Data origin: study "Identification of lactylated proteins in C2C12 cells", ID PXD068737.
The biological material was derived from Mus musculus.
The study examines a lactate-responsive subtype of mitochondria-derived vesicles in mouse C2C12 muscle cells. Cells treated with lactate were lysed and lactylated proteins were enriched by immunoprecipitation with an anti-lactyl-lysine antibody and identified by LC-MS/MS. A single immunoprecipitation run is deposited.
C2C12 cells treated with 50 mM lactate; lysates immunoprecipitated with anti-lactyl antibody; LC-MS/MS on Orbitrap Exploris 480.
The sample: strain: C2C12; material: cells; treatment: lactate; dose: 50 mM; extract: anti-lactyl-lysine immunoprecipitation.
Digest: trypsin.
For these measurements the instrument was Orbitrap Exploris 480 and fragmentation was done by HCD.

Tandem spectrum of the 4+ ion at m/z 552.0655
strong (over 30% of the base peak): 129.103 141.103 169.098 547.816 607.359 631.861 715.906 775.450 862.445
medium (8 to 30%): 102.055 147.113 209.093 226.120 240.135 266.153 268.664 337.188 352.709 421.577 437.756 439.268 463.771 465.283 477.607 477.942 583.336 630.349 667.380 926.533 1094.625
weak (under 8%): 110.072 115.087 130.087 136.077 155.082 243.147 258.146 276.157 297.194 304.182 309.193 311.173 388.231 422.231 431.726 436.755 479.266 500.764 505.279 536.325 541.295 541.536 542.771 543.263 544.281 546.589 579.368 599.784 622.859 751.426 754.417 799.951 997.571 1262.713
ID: KPAAAPAPAPAPAPAPAKPKEEK (prob. 99%)
PTMs: none
Molecular formula: C101H165N27O28
Theoretical neutral mass: 2204.2317 Da
Precursor error: +0.5 ppm
Cleavages seen: 15 of 22
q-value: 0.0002
Protein: Myosin light chain 1/3, skeletal muscle isoform (Myl1, P05977)
Location: 9-31
Organism: Mus musculus
Measured neutral mass: 2204.233 Da
Fragment assignments: 147.113 [y1], 276.157 [y2], 630.349 [y5], 926.533 [y8], 463.771 [y8(2+)], 997.571 [y9], 1094.625 [y10], 547.816 [y10(2+)], 583.336 [y11(2+)], 1262.713 [y12], 631.861 [y12(2+)], 421.577 [y12(3+)], 667.380 [y13(2+)], 715.906 [y14(2+)], 477.607 [y14(3+)], 751.426 [y15(2+)], 799.951 [y16(2+)], 297.194 [b3], 439.268 [b5], 536.325 [b6], 268.664 [b6(2+)], 607.359 [b7], 304.182 [b7(2+)], 352.709 [b8(2+)], 775.450 [b9], 388.231 [b9(2+)], 436.755 [b10(2+)], 129.103 [y1-H2O], 130.087 [y1-NH3], 258.146 [y2-H2O], 622.859 [y12-H2O(2+)], 579.368 [a7], 141.103 [int(PA-CO)], 169.098 [int(PA)], 240.135 [int(PAA)], 266.153 [int(PAP)], 311.173 [int(PAAA)], 337.188 [int(APAP)], 465.283 [int(PAPAK)], 479.266 [int(PAAAPA)], 505.279 [int(PAPAPA)], 102.055 [immonium E], 477.942 [y14(3+) M+1]